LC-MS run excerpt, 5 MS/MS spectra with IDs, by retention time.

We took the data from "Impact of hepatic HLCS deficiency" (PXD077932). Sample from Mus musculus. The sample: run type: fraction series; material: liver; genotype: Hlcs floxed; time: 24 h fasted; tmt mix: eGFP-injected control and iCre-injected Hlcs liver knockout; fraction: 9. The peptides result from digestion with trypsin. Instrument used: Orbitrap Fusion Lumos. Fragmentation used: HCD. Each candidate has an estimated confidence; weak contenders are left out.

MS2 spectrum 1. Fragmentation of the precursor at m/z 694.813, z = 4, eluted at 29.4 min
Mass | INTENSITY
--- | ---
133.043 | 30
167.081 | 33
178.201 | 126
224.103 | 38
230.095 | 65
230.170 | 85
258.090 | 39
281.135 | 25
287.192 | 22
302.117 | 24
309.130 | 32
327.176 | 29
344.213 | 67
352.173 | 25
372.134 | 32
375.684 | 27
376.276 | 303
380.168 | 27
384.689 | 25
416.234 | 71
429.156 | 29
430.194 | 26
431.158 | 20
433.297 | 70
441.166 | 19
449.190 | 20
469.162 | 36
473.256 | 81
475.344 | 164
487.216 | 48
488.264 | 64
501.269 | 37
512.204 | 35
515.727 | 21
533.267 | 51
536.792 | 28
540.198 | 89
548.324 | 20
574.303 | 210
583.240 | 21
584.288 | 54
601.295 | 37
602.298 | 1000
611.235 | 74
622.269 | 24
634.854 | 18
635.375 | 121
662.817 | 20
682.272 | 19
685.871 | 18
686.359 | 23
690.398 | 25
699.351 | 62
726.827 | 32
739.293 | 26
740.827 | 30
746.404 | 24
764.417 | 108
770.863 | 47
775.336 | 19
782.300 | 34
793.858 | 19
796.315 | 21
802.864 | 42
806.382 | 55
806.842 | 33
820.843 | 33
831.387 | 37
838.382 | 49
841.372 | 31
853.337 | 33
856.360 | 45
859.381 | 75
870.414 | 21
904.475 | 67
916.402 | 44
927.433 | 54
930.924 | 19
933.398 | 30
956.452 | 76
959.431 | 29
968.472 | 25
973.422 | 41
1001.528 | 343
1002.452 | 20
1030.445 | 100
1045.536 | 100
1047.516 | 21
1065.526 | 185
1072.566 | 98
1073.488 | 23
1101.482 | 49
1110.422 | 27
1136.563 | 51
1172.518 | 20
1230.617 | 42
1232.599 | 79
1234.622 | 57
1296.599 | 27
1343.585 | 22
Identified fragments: 376.276 = y1 +K[+229.1629] | 475.344 = y2 +V | 635.375 = y3 +C[+57.0215] | 764.417 = y4 +E | 968.472 = y6 +GM[+15.9949] | 1065.526 = y7 +P | 533.267 = y7²⁺ | 1136.563 = y8 +A | 1296.599 = y9 +C[+57.0215] | 802.864 = y13²⁺ | 838.382 = y14²⁺ +A | 930.924 = y17²⁺ +GGA | 959.431 = y18²⁺ +G | 287.192 = b1 +[+229.1629]-G | 416.234 = b2 +E | 473.256 = b3 +G | 602.298 = b4 +E | 699.351 = b5 +P | 859.381 = b6 +C[+57.0215] | 916.402 = b7 +G | 973.422 = b8 +G | 1030.445 = b9 +G | 1101.482 = b10 +A | 1172.518 = b11 +A | 1343.585 = b14 +GGG | 740.827 = b15²⁺ +H | 820.843 = b16²⁺ +C[+57.0215] | 856.360 = b17²⁺ +A | 933.398 = b19²⁺ +PG | 746.404 = y4-H2O | 904.475 = y6-CH4SO | 1001.528 = y7-CH4SO | 1047.516 = y7-H2O | 501.269 = y7-CH4SO²⁺ | 1072.566 = y8-CH4SO | 1232.599 = y9-CH4SO | 770.863 = y13-CH4SO²⁺ | 793.858 = y13-H2O²⁺ | 806.382 = y14-CH4SO²⁺ | 927.433 = y18-CH4SO²⁺ | 584.288 = b4-H2O | 841.372 = b6-H2O | 574.303 = a4 | 831.387 = a6 | 1002.452 = a9 | 1073.488 = a10 | 230.095 = internal PC[+57.0215]-CO | 258.090 = internal PC[+57.0215] | 302.117 = internal PGM[+15.9949] | 309.130 = internal GGGH | 372.134 = internal PC[+57.0215]GG | 429.156 = internal PC[+57.0215]GGG | 431.158 = internal PGM[+15.9949]E | 133.043 = immonium C(cam) | 230.170 = intact tag
Match: [+229.1629]-GEGEPC[+57.0215]GGGAAGGGHC[+57.0215]APGM[+15.9949]EC[+57.0215]VK[+229.1629]
Match probability: 99%

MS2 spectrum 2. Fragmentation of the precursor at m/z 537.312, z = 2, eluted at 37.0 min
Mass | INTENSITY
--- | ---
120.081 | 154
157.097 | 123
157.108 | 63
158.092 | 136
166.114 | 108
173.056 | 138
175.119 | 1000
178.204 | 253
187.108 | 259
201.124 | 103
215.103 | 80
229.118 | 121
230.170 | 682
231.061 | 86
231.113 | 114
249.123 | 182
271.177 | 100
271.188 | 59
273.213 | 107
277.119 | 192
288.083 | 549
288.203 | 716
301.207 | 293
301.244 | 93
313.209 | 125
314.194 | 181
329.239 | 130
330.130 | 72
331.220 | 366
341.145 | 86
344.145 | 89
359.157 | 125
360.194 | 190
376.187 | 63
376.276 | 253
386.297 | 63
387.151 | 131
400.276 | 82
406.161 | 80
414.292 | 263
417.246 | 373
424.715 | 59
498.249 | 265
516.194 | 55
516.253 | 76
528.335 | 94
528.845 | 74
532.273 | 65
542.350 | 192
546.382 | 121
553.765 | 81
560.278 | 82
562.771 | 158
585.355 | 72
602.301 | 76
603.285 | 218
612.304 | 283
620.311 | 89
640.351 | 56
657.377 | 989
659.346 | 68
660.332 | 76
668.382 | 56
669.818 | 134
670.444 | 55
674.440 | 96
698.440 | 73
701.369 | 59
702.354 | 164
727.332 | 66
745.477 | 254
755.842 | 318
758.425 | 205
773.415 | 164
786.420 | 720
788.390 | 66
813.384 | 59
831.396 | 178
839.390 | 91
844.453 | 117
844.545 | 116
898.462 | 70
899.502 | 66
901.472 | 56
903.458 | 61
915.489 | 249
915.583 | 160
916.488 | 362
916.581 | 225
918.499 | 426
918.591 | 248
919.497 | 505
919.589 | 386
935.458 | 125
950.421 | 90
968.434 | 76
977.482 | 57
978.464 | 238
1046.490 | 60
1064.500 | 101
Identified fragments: 175.119 = y1 +R | 288.203 = y2 +L | 417.246 = y3 +E | 532.273 = y4 +D | 660.332 = y5 +Q | 773.415 = y6 +L | 301.207 = b1 +[+229.1629]-A | 414.292 = b2 +L | 542.350 = b3 +Q | 657.377 = b4 +D | 786.420 = b5 +E | 899.502 = b6 +L | 157.108 = y1-H2O | 158.092 = y1-NH3 | 271.177 = y2-NH3 | 640.351 = b4-NH3 | 273.213 = a1 | 386.297 = a2 | 758.425 = a5 | 230.170 = intact tag
Match: [+229.1629]-ALQDELR
Match probability: 90%
Alternative assignments: [+229.1629]-AIQDEIR, probability 10%

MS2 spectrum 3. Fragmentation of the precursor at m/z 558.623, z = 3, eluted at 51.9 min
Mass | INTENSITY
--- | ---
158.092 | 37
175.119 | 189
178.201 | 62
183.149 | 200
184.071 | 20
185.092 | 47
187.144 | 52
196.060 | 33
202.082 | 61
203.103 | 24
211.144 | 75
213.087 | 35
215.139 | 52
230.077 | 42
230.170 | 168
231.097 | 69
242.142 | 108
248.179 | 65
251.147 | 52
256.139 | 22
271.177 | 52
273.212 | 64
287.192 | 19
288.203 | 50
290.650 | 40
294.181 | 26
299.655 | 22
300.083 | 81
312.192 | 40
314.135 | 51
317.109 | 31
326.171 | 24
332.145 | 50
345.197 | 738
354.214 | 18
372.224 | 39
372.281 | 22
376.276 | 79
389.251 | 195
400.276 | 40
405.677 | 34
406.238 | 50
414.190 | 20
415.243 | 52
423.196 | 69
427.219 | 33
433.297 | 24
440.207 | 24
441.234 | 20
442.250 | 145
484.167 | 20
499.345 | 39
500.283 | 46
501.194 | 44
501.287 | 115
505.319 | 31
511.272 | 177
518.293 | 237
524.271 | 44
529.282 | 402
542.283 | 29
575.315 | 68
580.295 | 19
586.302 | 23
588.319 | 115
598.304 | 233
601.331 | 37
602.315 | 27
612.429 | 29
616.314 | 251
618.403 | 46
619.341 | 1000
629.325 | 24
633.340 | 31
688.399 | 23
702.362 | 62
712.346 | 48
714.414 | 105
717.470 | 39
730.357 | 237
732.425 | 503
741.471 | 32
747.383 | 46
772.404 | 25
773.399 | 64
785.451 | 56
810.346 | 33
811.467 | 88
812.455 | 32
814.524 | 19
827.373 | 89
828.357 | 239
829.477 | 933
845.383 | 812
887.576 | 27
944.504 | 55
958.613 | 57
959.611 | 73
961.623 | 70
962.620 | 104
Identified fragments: 175.119 = y1 +R | 288.203 = y2 +I | 389.251 = y3 +T | 518.293 = y4 +E | 619.341 = y5 +T | 732.425 = y6 +L | 829.477 = y7 +P | 415.243 = y7²⁺ | 944.504 = y8 +D | 345.197 = b1 +[+229.1629]-D | 442.250 = b2 +P | 529.282 = b3 +S | 616.314 = b4 +S | 730.357 = b5 +N | 845.383 = b6 +D | 158.092 = y1-NH3 | 271.177 = y2-NH3 | 372.224 = y3-NH3 | 500.283 = y4-H2O | 601.331 = y5-H2O | 602.315 = y5-NH3 | 714.414 = y6-H2O | 811.467 = y7-H2O | 812.455 = y7-NH3 | 406.238 = y7-H2O²⁺ | 511.272 = b3-H2O | 598.304 = b4-H2O | 712.346 = b5-H2O | 827.373 = b6-H2O | 828.357 = b6-NH3 | 501.287 = a3 | 588.319 = a4 | 702.362 = a5 | 183.149 = internal PL-CO | 184.071 = internal SN-H2O | 185.092 = internal PS | 187.144 = internal LT-CO | 202.082 = internal SN | 203.103 = internal TE-CO | 211.144 = internal PL | 213.087 = internal DP | 215.139 = internal LT | 230.077 = internal ND | 231.097 = internal TE | 294.181 = internal PLT-H2O | 312.192 = internal PLT | 314.135 = internal TET-H2O | 317.109 = internal SND | 326.171 = internal DPL | 332.145 = internal TET | 427.219 = internal DPLT | 441.234 = internal PLTE | 501.194 = internal PSSND | 542.283 = internal PLTET | 230.170 = intact tag
Match: [+229.1629]-DPSSNDPLTETIR
Match probability: 99%

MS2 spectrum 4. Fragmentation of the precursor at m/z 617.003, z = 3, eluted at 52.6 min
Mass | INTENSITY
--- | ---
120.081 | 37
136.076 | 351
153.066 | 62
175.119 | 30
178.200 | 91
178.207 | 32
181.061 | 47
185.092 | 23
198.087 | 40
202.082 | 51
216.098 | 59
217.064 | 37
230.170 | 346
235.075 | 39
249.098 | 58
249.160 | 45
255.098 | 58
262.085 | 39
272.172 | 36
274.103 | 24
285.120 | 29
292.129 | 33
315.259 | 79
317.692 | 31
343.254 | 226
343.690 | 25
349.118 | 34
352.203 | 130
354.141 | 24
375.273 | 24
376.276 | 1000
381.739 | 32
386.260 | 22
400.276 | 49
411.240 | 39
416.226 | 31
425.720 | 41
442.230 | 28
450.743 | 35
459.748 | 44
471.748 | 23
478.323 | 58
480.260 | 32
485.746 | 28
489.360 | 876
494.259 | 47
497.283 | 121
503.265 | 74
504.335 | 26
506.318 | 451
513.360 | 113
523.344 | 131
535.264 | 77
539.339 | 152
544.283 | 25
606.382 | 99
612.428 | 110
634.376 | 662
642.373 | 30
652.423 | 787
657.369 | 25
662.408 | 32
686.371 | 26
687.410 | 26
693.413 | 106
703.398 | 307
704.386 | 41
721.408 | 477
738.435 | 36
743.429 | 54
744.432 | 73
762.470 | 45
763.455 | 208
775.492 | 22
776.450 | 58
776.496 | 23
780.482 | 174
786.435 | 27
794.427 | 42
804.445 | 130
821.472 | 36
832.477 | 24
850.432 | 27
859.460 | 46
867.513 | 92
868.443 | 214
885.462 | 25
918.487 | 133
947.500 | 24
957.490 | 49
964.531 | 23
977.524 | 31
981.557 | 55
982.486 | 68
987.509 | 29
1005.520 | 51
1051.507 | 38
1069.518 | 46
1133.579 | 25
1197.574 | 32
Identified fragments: 376.276 = y1 +K[+229.1629] | 489.360 = y2 +L | 652.423 = y3 +Y | 780.482 = y4 +Q | 867.513 = y5 +S | 981.557 = y6 +N | 343.254 = b1 +[+229.1629]-L | 506.318 = b2 +Y | 634.376 = b3 +Q | 721.408 = b4 +S | 868.443 = b5 +M[+15.9949] | 982.486 = b6 +N | 1069.518 = b7 +S | 1197.574 = b8 +Q | 762.470 = y4-H2O | 763.455 = y4-NH3 | 964.531 = y6-NH3 | 703.398 = b4-H2O | 704.386 = b4-NH3 | 804.445 = b5-CH4SO | 850.432 = b5-H2O | 918.487 = b6-CH4SO | 1005.520 = b7-CH4SO | 1051.507 = b7-H2O | 1133.579 = b8-CH4SO | 315.259 = a1 | 478.323 = a2 | 606.382 = a3 | 693.413 = a4 | 198.087 = internal QS-H2O | 202.082 = internal NS | 216.098 = internal QS | 217.064 = internal SM[+15.9949]-H2O | 235.075 = internal SM[+15.9949] | 262.085 = internal M[+15.9949]N | 292.129 = internal YQ | 349.118 = internal SM[+15.9949]N | 136.076 = immonium Y | 230.170 = intact tag
Match: [+229.1629]-LYQSM[+15.9949]NSQYLK[+229.1629]
Match probability: 99%

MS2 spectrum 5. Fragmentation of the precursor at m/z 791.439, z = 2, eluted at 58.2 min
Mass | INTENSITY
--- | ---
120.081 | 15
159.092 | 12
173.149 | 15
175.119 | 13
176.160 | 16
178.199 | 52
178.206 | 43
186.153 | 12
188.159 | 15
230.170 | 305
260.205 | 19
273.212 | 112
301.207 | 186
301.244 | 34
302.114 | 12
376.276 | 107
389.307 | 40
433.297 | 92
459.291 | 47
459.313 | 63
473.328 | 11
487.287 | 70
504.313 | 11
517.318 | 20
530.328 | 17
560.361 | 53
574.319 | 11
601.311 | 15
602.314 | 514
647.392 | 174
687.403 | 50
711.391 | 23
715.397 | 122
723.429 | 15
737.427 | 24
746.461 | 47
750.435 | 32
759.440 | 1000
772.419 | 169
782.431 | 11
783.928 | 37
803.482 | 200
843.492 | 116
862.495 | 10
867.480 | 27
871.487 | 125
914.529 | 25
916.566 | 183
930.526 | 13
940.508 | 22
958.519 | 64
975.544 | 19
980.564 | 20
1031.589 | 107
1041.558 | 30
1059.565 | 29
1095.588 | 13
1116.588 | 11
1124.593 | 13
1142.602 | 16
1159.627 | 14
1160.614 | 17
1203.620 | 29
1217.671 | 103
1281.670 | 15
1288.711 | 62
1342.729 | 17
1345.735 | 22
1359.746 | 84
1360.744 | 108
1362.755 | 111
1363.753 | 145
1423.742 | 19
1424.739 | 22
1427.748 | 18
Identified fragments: 376.276 = y1 +K[+229.1629] | 711.391 = y4 +STM[+15.9949] | 867.480 = y6 +GV | 980.564 = y7 +I | 1095.588 = y8 +D | 1281.670 = y9 +W | 301.207 = b1 +[+229.1629]-A | 487.287 = b2 +W | 602.314 = b3 +D | 715.397 = b4 +I | 772.419 = b5 +G | 871.487 = b6 +V | 958.519 = b7 +S | 1059.565 = b8 +T | 459.313 = y2-CH4SO | 560.361 = y3-CH4SO | 647.392 = y4-CH4SO | 746.461 = y5-CH4SO | 803.482 = y6-CH4SO | 916.566 = y7-CH4SO | 1031.589 = y8-CH4SO | 1217.671 = y9-CH4SO | 940.508 = b7-H2O | 1041.558 = b8-H2O | 1142.602 = b9-CH4SO | 273.212 = a1 | 459.291 = a2 | 574.319 = a3 | 687.403 = a4 | 843.492 = a6 | 930.526 = a7 | 759.440 = precursor-CH4SO²⁺ | 782.431 = precursor-H2O²⁺ | 159.092 = immonium W | 230.170 = intact tag
Match: [+229.1629]-AWDIGVSTM[+15.9949]K[+229.1629]
Match probability: 99%